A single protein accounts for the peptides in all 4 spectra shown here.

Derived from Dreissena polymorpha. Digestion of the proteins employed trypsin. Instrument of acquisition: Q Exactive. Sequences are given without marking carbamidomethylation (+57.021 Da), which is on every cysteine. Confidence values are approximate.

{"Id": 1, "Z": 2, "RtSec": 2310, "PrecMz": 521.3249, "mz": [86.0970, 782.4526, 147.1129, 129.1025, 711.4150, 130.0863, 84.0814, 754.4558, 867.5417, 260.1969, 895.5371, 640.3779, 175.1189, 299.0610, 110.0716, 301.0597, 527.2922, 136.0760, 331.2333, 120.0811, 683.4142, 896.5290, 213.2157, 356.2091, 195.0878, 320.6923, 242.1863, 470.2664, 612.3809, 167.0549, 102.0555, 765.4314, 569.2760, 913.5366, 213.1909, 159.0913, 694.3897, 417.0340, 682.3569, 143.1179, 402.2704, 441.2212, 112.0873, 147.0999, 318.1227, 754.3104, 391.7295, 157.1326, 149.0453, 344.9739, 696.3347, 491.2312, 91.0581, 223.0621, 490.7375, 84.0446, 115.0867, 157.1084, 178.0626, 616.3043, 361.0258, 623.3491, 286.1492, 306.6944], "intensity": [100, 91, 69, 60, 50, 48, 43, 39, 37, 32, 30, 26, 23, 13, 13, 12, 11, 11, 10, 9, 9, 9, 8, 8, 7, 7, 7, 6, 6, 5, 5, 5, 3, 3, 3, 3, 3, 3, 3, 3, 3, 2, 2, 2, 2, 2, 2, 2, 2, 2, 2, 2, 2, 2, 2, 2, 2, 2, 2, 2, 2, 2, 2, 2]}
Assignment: RLAEGLAALK (99%)
What each peak is: imm. E-H2O = 84.0446, imm. K-NH3 = 84.0814, imm. L/I = 86.0970, imm. E = 102.0555, imm. R-NH3 = 112.0873, y1-H2O = 129.1025, y1-NH3 = 130.0863, y1 = 147.1129, y2-H2O = 242.1863, y2 = 260.1969, b6++ = 320.6923, y3 = 331.2333, b7++ = 356.2091, b8++ = 391.7295, y4 = 402.2704, b5 = 527.2922, a6 = 612.3809, b6-NH3 = 623.3491, b6 = 640.3779, y7-H2O = 683.4142, b7-NH3 = 694.3897, b7 = 711.4150, a8 = 754.4558, b8-NH3 = 765.4314, b8 = 782.4526, a9 = 867.5417, b9 = 895.5371

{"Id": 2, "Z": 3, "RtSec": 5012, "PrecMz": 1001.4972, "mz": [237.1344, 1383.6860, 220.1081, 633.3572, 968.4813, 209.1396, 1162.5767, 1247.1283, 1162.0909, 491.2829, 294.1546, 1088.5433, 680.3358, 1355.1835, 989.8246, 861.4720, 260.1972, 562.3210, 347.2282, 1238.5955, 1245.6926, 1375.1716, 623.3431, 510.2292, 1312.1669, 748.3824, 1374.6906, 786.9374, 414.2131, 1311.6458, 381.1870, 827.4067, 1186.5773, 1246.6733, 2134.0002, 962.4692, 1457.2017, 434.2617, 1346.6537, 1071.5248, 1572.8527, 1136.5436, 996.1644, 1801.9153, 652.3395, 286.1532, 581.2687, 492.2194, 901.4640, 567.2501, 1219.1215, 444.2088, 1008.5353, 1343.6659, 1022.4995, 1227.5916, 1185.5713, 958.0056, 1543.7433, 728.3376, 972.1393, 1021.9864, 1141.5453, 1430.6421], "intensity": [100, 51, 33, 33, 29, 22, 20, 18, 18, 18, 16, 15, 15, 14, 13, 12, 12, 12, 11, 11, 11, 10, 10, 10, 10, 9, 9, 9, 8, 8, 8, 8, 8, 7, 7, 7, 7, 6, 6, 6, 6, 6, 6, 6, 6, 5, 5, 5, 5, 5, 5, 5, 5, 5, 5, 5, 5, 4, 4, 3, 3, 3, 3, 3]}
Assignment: VHGSEGLFCTINDVIDREVLDAAGSSLK (99%)
What each peak is: a2 = 209.1396, b2 = 237.1344, y2 = 260.1972, internal RE = 286.1532, b3 = 294.1546, y3 = 347.2282, b4 = 381.1870, b8++ = 414.2131, y4 = 434.2617, internal TIND = 444.2088, y5 = 491.2829, b5-H2O = 492.2194, b5 = 510.2292, y6 = 562.3210, b6 = 567.2501, y12++ = 623.3431, y7 = 633.3572, a7 = 652.3395, b7 = 680.3358, y8 = 748.3824, y15++ = 786.9374, b8 = 827.4067, y9 = 861.4720, y17++ = 901.4640, y18++ = 958.0056, y27+++ = 968.4813, y19++ = 1008.5353, b18++ = 1021.9864, b19++ = 1071.5248, y20++ = 1088.5433, y21++ = 1162.0909, b21++ = 1185.5713, y12 = 1245.6926, y23++ = 1247.1283, y24++ = 1311.6458, y13-NH3 = 1343.6659, y25-NH3++ = 1346.6537, y25++ = 1355.1835, y26-H2O++ = 1374.6906, y26-NH3++ = 1375.1716, y26++ = 1383.6860, b13 = 1430.6421, y15 = 1572.8527, y17 = 1801.9153

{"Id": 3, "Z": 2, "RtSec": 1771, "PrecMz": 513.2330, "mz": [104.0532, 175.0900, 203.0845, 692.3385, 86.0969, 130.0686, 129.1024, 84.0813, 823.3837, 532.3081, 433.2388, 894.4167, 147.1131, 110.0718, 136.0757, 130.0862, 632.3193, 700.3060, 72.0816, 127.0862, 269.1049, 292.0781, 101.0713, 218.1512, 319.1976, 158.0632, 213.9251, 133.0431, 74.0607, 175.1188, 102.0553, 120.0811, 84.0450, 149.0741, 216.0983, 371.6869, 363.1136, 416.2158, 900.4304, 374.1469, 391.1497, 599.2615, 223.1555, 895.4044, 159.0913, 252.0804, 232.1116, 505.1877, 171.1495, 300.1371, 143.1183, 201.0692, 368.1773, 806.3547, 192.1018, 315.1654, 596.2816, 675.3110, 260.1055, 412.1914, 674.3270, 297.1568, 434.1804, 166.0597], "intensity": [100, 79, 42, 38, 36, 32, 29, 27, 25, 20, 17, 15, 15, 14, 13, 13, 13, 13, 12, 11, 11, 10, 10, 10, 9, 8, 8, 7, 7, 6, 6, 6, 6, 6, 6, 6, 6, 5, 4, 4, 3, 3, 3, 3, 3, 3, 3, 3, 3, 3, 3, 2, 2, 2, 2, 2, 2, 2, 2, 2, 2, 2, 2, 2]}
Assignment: MAMCVNTAK (99%)
What each peak is: imm. V = 72.0816, imm. T = 74.0607, imm. K-NH3 = 84.0813, imm. M = 104.0532, y1-H2O = 129.1024, y1-NH3 = 130.0862, imm. C(cam) = 133.0431, y1 = 147.1131, a2 = 175.0900, b2 = 203.0845, internal NT = 216.0983, y2 = 218.1512, internal CV-CO = 232.1116, internal CV = 260.1055, internal MC = 292.0781, internal VNT-H2O = 297.1568, internal VNT = 315.1654, y3 = 319.1976, internal AMC = 363.1136, internal CVN = 374.1469, internal MCV = 391.1497, y7++ = 412.1914, y4-NH3 = 416.2158, y4 = 433.2388, internal MCVN = 505.1877, y5 = 532.3081, y6-H2O = 674.3270, y6-NH3 = 675.3110, y6 = 692.3385, y7-NH3 = 806.3547, y7 = 823.3837, y8 = 894.4167

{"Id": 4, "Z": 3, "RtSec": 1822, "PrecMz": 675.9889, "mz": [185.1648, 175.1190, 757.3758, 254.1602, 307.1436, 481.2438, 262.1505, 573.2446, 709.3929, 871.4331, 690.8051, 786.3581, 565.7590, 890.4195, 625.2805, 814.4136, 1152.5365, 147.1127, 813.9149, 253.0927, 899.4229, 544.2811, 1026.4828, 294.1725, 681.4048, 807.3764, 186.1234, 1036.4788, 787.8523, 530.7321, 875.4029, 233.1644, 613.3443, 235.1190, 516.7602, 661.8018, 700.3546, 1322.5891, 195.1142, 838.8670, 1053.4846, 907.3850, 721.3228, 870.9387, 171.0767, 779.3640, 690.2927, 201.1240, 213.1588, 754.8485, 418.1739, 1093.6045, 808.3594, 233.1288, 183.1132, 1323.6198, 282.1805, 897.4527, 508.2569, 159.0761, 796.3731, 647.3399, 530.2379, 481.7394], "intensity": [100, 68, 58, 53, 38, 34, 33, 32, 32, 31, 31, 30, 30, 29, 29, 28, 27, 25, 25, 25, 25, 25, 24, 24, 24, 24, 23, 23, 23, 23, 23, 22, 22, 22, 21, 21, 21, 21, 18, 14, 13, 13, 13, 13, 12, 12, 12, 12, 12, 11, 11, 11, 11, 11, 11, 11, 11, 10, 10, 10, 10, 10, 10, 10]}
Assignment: VIGTM[Oxidation]SVGNDHINVHECK (99%)
What each peak is: y1 = 147.1127, a2 = 185.1648, b2 = 213.1588, y2 = 307.1436, y3-H2O = 418.1739, y4 = 573.2446, y11++ = 661.8018, y13++ = 754.8485, y6 = 786.3581, y16-CH4SO++ = 875.4029, y7 = 899.4229, y16++ = 907.3850, y8 = 1036.4788, y11 = 1322.5891

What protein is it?
Glyoxylate reductase/hydroxypyruvate reductase (DPMN_168423, A0A9D4F1R7).

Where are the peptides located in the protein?
VHGSEGLFCTINDVIDREVLDAAGSSLK (44-71), VIGTMSVGNDHINVHECK (72-89), RLAEGLAALK (120-129), MAMCVNTAK (296-304).

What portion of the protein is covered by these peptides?
The sequence coverage is 65 of 311 residues, equal to 21%.